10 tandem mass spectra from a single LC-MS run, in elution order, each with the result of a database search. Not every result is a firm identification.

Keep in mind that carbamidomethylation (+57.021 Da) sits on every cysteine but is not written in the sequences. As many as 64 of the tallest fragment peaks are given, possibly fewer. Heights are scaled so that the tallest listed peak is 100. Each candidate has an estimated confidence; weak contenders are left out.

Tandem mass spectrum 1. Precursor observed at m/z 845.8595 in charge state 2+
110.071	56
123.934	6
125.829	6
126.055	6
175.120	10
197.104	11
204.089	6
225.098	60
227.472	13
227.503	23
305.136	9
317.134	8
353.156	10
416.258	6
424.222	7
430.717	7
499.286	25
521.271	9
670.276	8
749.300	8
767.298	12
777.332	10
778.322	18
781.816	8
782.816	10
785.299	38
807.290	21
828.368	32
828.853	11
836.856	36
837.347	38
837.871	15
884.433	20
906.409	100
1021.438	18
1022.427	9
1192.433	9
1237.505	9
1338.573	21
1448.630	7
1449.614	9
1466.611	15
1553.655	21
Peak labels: [(499.286, "y5+"), (884.433, "y8+ +PQC"), (1021.438, "y9+ +D[Cation:Na]"), (1237.505, "y11+ +TD"), (1338.573, "y12+ +T"), (1466.611, "y13+ +Q"), (1553.655, "y14+ +S"), (777.332, "y14++"), (225.098, "b2+ +HS"), (353.156, "b3+ +Q"), (670.276, "b6+ +TTD"), (807.290, "b7+ +D[Cation:Na]"), (1192.433, "b10+ +PQC"), (1448.630, "y13-H2O+"), (1449.614, "y13-NH3+"), (197.104, "a2+"), (836.856, "parent-H2O++"), (837.347, "parent-NH3++"), (110.071, "H immonium")]
Candidates:
- HSQTTDDPQCPPGTK with a sodium ion in place of a proton (+21.982 Da); the site is not settled 0.90
Protein's organism: Bos taurus

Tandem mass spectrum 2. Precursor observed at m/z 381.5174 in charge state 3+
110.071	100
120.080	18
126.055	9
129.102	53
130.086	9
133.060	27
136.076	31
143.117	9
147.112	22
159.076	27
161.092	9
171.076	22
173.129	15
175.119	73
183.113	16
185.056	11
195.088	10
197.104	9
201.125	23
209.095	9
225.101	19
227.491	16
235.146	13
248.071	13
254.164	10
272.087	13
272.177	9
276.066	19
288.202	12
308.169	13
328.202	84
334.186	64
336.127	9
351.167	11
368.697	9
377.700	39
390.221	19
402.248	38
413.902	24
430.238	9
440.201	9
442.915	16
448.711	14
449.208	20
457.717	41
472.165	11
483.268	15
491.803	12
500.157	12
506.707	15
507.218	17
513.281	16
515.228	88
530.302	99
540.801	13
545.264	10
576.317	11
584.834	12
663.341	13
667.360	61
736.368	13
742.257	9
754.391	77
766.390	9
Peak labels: [(175.119, "y1+ +R"), (288.202, "y2+ +L"), (402.248, "y3+ +N"), (530.302, "y4+ +Q"), (667.360, "y5+ +H"), (334.186, "y5++"), (754.391, "y6+ +S"), (377.700, "y6++"), (457.717, "y7++ +C"), (515.228, "y8++ +D"), (513.281, "y4-NH3+"), (368.697, "y6-H2O++"), (448.711, "y7-H2O++"), (449.208, "y7-NH3++"), (201.125, "a2+"), (248.071, "int CS"), (276.066, "int DC"), (500.157, "int DCSH"), (110.071, "H immonium")]
Candidates:
- IDCSHQNLR 0.99
PTMs: only the fixed ones
Elemental formula: C45H75N17O16S
Error: +0.5 ppm
Bonds covered: 8 of 8
Protein's organism: Bos taurus
Stretches of unproven order: none

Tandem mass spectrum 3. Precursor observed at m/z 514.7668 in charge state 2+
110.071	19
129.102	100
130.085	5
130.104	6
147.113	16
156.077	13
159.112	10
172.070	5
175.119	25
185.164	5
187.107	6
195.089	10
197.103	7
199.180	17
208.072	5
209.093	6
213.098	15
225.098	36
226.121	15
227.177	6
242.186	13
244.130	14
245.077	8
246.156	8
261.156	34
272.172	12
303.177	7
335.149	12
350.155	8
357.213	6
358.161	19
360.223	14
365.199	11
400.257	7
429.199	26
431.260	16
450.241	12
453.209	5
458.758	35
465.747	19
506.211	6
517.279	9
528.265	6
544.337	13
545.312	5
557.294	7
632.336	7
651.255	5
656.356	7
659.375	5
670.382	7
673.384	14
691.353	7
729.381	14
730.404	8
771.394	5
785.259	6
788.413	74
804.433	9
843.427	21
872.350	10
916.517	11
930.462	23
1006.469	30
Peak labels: [(156.077, "y1+ +H"), (213.098, "y2+ +G"), (350.155, "y3+ +H"), (691.353, "y6+ +DII"), (804.433, "y7+ +I"), (225.098, "b2+ +SH"), (453.209, "b4+ +ID"), (195.089, "y2-H2O+"), (197.103, "a2+"), (110.071, "H immonium")]
Candidates:
- SHIDIIHGH 0.90
PTMs: none
Elemental formula: C45H69N15O13
Error: -0.9 ppm
Bonds covered: 6 of 8
Stretches of unproven order: S1-H2

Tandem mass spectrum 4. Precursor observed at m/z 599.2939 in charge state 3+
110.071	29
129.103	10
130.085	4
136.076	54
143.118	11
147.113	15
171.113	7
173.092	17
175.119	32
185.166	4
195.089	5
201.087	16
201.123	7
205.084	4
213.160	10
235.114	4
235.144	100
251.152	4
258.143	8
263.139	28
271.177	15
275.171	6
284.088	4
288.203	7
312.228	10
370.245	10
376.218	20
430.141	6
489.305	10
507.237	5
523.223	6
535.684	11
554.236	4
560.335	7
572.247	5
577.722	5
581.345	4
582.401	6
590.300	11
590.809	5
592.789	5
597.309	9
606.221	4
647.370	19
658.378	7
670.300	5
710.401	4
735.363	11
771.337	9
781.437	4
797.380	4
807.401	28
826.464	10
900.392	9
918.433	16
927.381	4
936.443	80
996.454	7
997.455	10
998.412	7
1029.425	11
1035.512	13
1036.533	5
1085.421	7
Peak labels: nothing assigned
Candidates: no reliable match

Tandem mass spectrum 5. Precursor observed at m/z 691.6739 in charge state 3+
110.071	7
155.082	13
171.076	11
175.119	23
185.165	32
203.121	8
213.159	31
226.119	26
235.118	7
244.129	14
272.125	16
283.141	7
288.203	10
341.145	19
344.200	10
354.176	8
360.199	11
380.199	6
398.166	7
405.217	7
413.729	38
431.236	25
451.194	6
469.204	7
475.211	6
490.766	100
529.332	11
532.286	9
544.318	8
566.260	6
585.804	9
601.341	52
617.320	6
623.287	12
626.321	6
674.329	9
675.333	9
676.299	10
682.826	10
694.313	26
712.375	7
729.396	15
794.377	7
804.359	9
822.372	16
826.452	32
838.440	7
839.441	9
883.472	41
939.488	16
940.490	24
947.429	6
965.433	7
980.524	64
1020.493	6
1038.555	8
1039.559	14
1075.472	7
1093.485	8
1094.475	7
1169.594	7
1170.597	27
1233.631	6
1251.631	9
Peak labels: [(175.119, "y1+ +R"), (360.199, "y3+ +GQ"), (431.236, "y4+ +A"), (544.318, "y5+ +I"), (601.341, "y6+ +G"), (729.396, "y7+ +Q"), (826.452, "y8+ +P"), (413.729, "y8++"), (883.472, "y9+ +G"), (980.524, "y10+ +P"), (490.766, "y10++"), (1251.631, "y13+ +P[Oxidation]GT"), (626.321, "y13++"), (226.119, "b3+ +GAP"), (283.141, "b4+ +G"), (354.176, "b5+ +A"), (469.204, "b6+ +D"), (694.313, "b9+ +GPA"), (822.372, "b11+ +GA"), (1093.485, "b14+ +P[Oxidation]GT"), (712.375, "y7-NH3+"), (405.217, "y8-NH3++"), (532.286, "y11-H2O++"), (1233.631, "y13-H2O+"), (617.320, "y13-H2O++"), (451.194, "b6-H2O+"), (676.299, "b9-H2O+"), (804.359, "b11-H2O+"), (1075.472, "b14-H2O+"), (794.377, "a11+"), (155.082, "int PG"), (171.076, "int P[Oxidation]G"), (272.125, "int P[Oxidation]GT"), (341.145, "int PGAD"), (398.166, "int PGADG")]
Candidates:
- GAPGADGPAGAP[Oxidation]GTPGPQGIAGQR 0.70

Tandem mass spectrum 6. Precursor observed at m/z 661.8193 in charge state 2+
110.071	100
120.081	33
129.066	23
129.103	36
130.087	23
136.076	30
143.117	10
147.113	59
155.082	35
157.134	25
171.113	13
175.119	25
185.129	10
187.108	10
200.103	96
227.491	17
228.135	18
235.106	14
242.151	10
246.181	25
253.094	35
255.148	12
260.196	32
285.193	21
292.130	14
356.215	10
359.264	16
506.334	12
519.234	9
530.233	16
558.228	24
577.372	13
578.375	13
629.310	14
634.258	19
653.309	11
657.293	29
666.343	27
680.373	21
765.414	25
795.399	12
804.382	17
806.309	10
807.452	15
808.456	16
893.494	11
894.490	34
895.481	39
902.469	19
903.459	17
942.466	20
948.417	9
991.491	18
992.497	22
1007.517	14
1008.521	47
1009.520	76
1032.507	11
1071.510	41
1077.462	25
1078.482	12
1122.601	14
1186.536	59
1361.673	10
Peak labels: [(147.113, "y1+ +K"), (246.181, "y2+ +V"), (666.343, "y6+"), (765.414, "y7+ +V"), (902.469, "y8+ +H"), (292.130, "b3+ +SGF"), (558.228, "b5+ +EH"), (657.293, "b6+ +V"), (948.417, "b9+ +FSG"), (1077.462, "b10+ +E"), (129.103, "y1-H2O+"), (130.087, "y1-NH3+"), (530.233, "b10-H2O++"), (653.309, "parent-NH3++"), (110.071, "H immonium"), (120.081, "F immonium")]
Candidates:
- SGFEHVFSGEVK 0.99
PTMs: none
Elemental formula: C60H87N15O19
Error: -4.7 ppm
Bonds covered: 7 of 11
Protein's organism: Bos taurus
Stretches of unproven order: S1-F3, F7-G9

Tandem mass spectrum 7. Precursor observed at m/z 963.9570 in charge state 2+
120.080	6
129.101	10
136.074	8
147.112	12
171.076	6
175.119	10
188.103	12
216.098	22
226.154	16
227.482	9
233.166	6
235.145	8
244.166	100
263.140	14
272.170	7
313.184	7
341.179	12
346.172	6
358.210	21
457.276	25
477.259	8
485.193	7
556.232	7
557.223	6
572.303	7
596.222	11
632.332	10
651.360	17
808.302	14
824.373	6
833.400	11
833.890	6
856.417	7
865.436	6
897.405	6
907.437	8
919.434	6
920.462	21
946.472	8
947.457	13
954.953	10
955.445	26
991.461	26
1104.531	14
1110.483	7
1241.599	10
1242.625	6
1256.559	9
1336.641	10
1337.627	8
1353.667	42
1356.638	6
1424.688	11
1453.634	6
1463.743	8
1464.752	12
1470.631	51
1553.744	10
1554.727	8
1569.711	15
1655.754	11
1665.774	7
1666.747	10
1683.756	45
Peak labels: nothing assigned
Candidates: unknown

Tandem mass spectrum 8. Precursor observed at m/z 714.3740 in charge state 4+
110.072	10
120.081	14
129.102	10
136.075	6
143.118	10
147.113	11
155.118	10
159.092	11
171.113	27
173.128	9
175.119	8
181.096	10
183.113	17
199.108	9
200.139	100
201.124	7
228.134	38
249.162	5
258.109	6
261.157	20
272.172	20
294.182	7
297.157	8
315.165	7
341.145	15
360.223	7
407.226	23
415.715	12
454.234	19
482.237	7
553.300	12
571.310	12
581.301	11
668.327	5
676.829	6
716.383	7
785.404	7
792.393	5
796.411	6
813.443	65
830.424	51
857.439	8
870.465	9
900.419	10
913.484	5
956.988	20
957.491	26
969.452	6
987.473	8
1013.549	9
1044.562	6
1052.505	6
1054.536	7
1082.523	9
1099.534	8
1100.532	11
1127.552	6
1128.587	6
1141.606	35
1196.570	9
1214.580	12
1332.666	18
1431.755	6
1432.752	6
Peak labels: [(147.113, "y1+ +K"), (830.424, "y7+"), (415.715, "y7++"), (1044.562, "y9+ +TI"), (1141.606, "y10+ +P"), (571.310, "y10++"), (171.113, "b2+ +VA"), (129.102, "y1-H2O+"), (676.829, "b13-NH3++"), (143.118, "a2+"), (159.092, "W immonium")]
Candidates:
- VATPVDWKNGDSVMVLPTIPEEEAKK with an M+1 precursor 0.40
- VATPVDWKN[Deamidated]GDSVMVLPTIPEEEAKK 0.15

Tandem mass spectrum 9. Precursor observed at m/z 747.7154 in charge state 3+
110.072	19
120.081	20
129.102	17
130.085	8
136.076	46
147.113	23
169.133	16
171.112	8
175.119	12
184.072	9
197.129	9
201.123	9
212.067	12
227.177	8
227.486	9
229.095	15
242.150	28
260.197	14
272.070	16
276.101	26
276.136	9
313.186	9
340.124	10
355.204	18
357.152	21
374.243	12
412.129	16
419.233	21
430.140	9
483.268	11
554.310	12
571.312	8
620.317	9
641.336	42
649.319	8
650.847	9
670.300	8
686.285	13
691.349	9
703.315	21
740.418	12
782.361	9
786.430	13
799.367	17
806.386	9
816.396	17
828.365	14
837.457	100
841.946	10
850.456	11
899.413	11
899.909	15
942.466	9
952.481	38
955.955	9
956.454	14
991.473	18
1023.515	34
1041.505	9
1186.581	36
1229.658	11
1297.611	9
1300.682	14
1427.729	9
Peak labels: [(147.113, "y1+ +K"), (260.197, "y2+ +L"), (1229.658, "y11+"), (1300.682, "y12+ +A"), (650.847, "y12++"), (786.430, "y15++ +SAI"), (850.456, "y16++ +Q"), (670.300, "b6+"), (828.365, "b8+ +SA"), (806.386, "b15++"), (899.413, "b17++ +GE"), (955.955, "b18++ +L"), (991.473, "b19++ +A"), (129.102, "y1-H2O+"), (130.085, "y1-NH3+"), (841.946, "y16-NH3++"), (272.070, "b2-NH3+"), (412.129, "b4-NH3+"), (899.909, "b17++ iso1"), (956.454, "b18++ iso1")]
Candidates:
- QCAS[Dehydrated]LQSAIADAEQRGELALK 0.85
PTMs: dehydration on S4
Elemental formula: C93H157N29O33S
Error: +1.1 ppm
Bonds covered: 10 of 20
Stretches of unproven order: Q1-L5, S7-A8, D11-R15, G16-E17

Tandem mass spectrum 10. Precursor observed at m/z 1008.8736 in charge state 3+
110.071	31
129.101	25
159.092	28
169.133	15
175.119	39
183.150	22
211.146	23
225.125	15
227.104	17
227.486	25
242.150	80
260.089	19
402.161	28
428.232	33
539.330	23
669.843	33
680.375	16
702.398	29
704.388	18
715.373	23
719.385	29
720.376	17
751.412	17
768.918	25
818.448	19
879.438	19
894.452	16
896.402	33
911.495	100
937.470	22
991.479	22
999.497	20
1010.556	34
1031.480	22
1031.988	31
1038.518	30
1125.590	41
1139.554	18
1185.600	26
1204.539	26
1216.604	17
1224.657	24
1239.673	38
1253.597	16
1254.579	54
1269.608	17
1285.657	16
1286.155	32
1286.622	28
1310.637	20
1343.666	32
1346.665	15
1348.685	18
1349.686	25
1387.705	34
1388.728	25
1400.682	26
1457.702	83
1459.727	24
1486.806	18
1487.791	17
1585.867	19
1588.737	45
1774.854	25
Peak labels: [(175.119, "y1+ +R"), (715.373, "y6+"), (911.495, "y8+ +PV"), (1010.556, "y9+ +V"), (1125.590, "y10+ +D"), (1224.657, "y11+ +V"), (1387.705, "y12+ +Y"), (1486.806, "y13+ +V"), (1585.867, "y14+ +V"), (894.452, "b7+"), (669.843, "b11++"), (719.385, "b12++ +V"), (768.918, "b13++ +V"), (818.448, "b14++ +V"), (211.146, "b2-NH3+"), (110.071, "H immonium")]
Candidates:
- KVTICEYLPPHVVVYVDVPVPEVQSR with an M+2 precursor 0.90
PTMs: only the fixed ones
Elemental formula: C139H220N34O39S
Bonds covered: 11 of 25
Protein's organism: Bos taurus
Stretches of unproven order: K1-Y7, L8-H11, P19-V20, P21-S25

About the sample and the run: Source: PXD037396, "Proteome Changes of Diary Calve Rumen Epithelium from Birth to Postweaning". Biological source: Bos taurus. Conditions of this sample: strain: Holstein; material: rumen epithelium. Proteolytic enzyme: trypsin. The spectra come from Q Exactive HF, and fragmentation was by HCD.